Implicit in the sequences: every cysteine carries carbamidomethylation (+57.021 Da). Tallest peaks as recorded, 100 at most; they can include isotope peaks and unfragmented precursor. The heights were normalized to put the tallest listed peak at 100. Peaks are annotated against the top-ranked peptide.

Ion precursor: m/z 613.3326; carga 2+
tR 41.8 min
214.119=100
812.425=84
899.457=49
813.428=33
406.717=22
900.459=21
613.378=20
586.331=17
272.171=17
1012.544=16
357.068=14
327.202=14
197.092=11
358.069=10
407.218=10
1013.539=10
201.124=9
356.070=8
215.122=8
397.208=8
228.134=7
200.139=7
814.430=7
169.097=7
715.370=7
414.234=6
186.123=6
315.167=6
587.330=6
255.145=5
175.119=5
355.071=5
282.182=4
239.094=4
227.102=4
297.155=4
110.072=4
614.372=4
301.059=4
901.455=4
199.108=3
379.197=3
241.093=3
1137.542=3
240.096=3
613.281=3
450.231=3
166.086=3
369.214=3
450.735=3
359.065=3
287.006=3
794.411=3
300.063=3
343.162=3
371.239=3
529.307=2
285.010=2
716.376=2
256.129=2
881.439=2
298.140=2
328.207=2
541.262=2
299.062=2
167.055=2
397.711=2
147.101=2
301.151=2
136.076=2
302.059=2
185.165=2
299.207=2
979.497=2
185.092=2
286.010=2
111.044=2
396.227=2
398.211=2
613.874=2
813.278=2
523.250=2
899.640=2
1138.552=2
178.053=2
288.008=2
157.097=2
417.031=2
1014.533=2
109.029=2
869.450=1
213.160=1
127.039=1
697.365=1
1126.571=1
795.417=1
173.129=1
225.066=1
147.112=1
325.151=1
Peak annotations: y1 at 175.119, y2 at 272.171, y3 at 371.239, y5 at 529.307, y6 at 586.331, y7 at 715.370, y8 at 812.425, y8^2 at 406.717, y9 at 899.457, y9^2 at 450.231, y10 at 1012.544, y11 at 1126.571, b2 at 214.119, b3 at 327.202, b4 at 414.234, y2-NH3 at 255.145, y8-H2O at 794.411, y9-H2O at 881.439, b2-NH3 at 197.092, b4-H2O at 396.227, b4-NH3 at 397.208, a2 at 186.123, a3 at 299.207, internal SP-CO at 157.097, internal IS-CO at 173.129, internal SP at 185.092, internal PE-CO at 199.108, internal NI-CO at 200.139, internal IS at 201.124, internal PE at 227.102, internal NI at 228.134, internal NIS-H2O at 297.155, internal NIS at 315.167, internal PEGGTV at 541.262, b2 M+1 at 215.122, b3 M+1 at 328.207, b4-NH3 M+1 at 398.211, y8^2 M+1 at 407.218, y9^2 M+1 at 450.735, y6 M+1 at 587.330, y7 M+1 at 716.376, y8-H2O M+1 at 795.417, y8 M+1 at 813.428, y8 M+2 at 814.430, y9 M+1 at 900.459, y9 M+2 at 901.455, y10 M+1 at 1013.539
Proposed peptide: VNISPEGGTVPR
ID confidence: confident, 99%
Competing matches: nothing close
Modifications: none | Error: +3.6 ppm | Intensity explained: 76% | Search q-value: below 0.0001 | Taxon: Chlamydomonas reinhardtii | Neutral mass: 1224.651 Da | Residues whose order the peaks leave open: G8-T9

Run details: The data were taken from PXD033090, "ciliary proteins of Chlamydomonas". Species: Chlamydomonas reinhardtii. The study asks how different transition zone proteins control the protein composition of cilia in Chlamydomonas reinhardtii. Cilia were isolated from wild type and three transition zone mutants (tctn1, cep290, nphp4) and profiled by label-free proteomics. Experimental condition: strain: 21gr (CC-1690, mt+); genotype: wild type; material: cilia. Proteins were cut into peptides with trypsin. Spectra from Q Exactive HF, fragmentation method HCD.